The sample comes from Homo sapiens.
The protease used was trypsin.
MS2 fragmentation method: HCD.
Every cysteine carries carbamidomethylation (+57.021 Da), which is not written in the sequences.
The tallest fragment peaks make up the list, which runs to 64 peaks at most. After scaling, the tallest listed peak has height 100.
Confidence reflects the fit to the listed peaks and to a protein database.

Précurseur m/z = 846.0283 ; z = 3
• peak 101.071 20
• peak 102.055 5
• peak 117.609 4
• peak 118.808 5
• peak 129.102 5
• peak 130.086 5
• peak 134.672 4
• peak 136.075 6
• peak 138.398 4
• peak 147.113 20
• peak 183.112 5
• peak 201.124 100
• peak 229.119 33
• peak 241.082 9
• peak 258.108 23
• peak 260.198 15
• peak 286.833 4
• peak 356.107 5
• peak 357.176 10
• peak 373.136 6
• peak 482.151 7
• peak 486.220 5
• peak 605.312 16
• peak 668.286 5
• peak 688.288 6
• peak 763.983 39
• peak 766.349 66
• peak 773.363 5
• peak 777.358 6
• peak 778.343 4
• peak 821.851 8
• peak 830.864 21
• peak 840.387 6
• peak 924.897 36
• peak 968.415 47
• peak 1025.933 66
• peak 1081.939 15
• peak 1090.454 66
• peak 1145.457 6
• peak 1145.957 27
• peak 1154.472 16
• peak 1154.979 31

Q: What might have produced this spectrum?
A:
  DIQEDSGMEPRNEEEGN(deam)SEEIK, probability 0.90
  DIQEDSGMEPRN(deam)EEEGNSEEIK, probability 0.05

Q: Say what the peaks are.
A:
  101.071 imm(Q)
  102.055 imm(E)
  129.102 y1-18
  130.086 y1-17
  147.113 y1
  201.124 a2
  229.119 b2
  258.108 internal QE
  260.198 y2
  357.176 b3
  373.136 internal QED
  486.220 b4
  605.312 y5
  688.288 b6
  766.349 y13^2
  777.358 y7
  821.851 y14-18^2
  830.864 y14^2
  924.897 y16^2
  968.415 y17^2
  1025.933 y18^2
  1081.939 y19-17^2
  1090.454 y19^2
  1145.457 y20-18^2
  1145.957 y20-17^2
  1154.472 y20^2
  1154.979 y20^2 13C

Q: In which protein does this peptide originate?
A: CAAX prenyl protease 1 homolog (ZMPSTE24, O75844), residues 293 to 314.

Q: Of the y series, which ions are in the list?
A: y1, y2, y5, y7, y13, y14, y16, y17, y18, y19 and y20.